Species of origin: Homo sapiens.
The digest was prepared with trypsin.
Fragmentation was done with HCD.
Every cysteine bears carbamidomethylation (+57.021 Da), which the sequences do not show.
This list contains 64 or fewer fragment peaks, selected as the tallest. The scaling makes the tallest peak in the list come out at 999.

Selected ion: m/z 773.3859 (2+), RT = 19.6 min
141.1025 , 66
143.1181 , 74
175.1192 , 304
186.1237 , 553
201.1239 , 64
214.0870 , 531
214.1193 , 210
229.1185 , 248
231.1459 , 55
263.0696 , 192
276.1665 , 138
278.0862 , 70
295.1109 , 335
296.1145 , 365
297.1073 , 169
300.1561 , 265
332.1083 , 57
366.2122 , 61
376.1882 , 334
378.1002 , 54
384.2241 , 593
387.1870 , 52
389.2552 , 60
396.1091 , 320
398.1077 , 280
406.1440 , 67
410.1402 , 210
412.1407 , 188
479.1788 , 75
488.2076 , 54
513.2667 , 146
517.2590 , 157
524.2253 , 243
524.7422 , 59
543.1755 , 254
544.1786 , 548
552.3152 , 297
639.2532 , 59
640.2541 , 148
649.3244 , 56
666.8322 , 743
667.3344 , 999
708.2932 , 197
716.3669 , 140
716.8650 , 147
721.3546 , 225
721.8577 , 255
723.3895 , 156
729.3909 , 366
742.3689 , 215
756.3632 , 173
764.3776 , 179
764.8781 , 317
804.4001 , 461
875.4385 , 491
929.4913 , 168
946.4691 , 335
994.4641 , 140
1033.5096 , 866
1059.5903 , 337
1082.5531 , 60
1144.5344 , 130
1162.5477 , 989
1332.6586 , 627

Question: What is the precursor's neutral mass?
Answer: The expression (m/z − 1.00728) × 2 evaluates to 1544.757 Da.

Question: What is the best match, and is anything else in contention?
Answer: NVK(+42.01)ESAAHDYTLR
Est. probability: 99%
Close rivals: none close

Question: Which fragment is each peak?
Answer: immonium K(ac) at 143.12 | y1 at 175.12 | a2 at 186.12 | b2 at 214.12 | K(+42.01)E internal at 300.16 | b3-H2O at 366.21 | b3 at 384.22 | K(+42.01)ES internal at 387.19 | y3 at 389.26 | b4 at 513.27 | y9++ at 517.26 | y4 at 552.32 | y5-H2O at 649.32 | y11++ at 666.83 | y5 at 667.33 | y12++ at 716.37 | y12++ iso1 at 716.87 | b7 at 742.37 | precursor-H2O++ at 764.38 | precursor-NH3++ at 764.88 | y6 at 804.40 | y7 at 875.44 | y8 at 946.47 | b9 at 994.46 | y9 at 1033.51 | y10-H2O at 1144.53 | y10 at 1162.55 | y11 at 1332.66

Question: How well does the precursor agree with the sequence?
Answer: The computed m/z is 773.3864; the error is therefore -0.7 ppm.